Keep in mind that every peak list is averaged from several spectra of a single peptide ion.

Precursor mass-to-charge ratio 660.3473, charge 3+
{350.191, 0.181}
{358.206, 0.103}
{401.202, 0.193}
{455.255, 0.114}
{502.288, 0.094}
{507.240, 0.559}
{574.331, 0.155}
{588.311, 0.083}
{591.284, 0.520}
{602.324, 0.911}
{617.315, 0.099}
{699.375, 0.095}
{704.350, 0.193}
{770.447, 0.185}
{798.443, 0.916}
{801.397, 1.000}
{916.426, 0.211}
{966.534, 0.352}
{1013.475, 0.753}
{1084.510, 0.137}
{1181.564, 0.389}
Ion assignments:
| m/z | ion |
|---|---|
| 502.288 | y4 |
| 617.315 | y5 |
| 704.350 | y6 |
| 801.397 | y7 |
| 401.202 | y7++ |
| 916.426 | y8 |
| 1013.475 | y9 |
| 507.240 | y9++ |
| 1084.510 | y10 |
| 1181.564 | y11 |
| 591.284 | y11++ |
| 358.206 | b3 |
| 455.255 | b4 |
| 602.324 | b5 |
| 699.375 | b6 |
| 798.443 | b7 |
| 966.534 | b9 |
| 574.331 | a5 |
| 770.447 | a7 |
Likeliest peptide: PLFPFPVPAPDPSDEVVR (0.99)
Molecular formula: C94H139N21O26 | Calculated mass: 1978.0200 Da | Intensity explained: 96% | Order not shown by the fragments: P1-F3, E15-R18

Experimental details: Material from Zea mays was analysed. How were the ions fragmented? By CID.